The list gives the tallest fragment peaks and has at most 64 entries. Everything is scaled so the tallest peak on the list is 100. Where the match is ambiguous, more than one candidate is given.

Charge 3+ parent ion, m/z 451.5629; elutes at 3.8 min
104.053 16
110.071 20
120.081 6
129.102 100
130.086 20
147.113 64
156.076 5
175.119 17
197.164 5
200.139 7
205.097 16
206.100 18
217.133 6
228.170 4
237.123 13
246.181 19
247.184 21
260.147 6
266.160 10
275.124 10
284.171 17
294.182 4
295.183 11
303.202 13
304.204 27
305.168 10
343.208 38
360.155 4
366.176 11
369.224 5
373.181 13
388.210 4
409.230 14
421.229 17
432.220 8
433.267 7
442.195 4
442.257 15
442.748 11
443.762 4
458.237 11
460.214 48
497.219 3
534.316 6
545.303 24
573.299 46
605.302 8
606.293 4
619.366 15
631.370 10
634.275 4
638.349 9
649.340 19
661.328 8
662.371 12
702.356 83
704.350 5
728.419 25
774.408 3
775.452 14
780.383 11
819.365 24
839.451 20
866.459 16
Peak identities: 104.053 -> imm M, 110.071 -> imm H, 129.102 -> y1-H2O, 130.086 -> y1-NH3, 147.113 -> y1, 266.160 -> y2-H2O, 284.171 -> y2, 366.176 -> int(DIH), 373.181 -> b3, 388.210 -> int(IHH), 421.229 -> y3, 432.220 -> a4, 460.214 -> b4, 497.219 -> int(MDIH), 534.316 -> y4, 545.303 -> a5, 573.299 -> b5, 649.340 -> y5, 780.383 -> y6, 819.365 -> b7
Peptide: RSESLMDIHHK (prob. 0.99)
Mods: none; Elemental formula: C56H93N19O18S; Calculated mass: 1351.6667 Da; Error: +0.1 ppm; Share of listed intensity explained: 46%; Bond coverage: 8 of 10; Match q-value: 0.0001

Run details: Digestion was done with trypsin. Acquired on Orbitrap Fusion Lumos.